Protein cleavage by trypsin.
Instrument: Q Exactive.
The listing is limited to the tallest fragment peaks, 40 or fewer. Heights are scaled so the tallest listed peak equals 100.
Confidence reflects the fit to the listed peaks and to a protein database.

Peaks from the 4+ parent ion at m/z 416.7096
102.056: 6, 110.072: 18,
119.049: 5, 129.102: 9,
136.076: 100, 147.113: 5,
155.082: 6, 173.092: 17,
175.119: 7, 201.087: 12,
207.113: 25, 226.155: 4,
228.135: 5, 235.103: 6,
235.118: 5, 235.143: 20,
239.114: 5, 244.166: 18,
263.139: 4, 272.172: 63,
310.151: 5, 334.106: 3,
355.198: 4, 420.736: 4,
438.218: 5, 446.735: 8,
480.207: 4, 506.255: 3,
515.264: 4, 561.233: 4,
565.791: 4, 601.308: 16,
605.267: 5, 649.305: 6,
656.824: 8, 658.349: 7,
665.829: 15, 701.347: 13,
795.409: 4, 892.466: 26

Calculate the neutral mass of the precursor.
1662.809 Da, obtained as 4 × (m/z − 1.00728).

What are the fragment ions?
y1 +K 147.113, y2 +P 244.166, y6 658.349, y7 +H 795.409, y8 +P 892.466, y8++ 446.735, y9++ +H 515.264, y10++ +T 565.791, y11++ +A 601.308, y12++ +E 665.829, y13++ +A 701.347, b2 +VY 263.139, y1-H2O 129.102, y2-H2O 226.155, y3-NH3 355.198, y8-NH3++ 438.218, y9-H2O++ 506.255, y12-H2O++ 656.824, a2 235.143, int(AT-H2O) 155.082, int(AT) 173.092, int(AE) 201.087, int(HP) 235.118, int(TH) 239.114, int(ATH) 310.151, int(PHSAQQ) 649.305, imm E 102.056, imm H 110.072, imm Y 136.076

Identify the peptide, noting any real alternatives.
  VYAEATHPHSAQQPK (confidence 99%)

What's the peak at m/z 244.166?
The peak at m/z 244.166 comes from y2, that is, the last 2 residues (PK), charge 1+.

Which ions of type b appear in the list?
b2.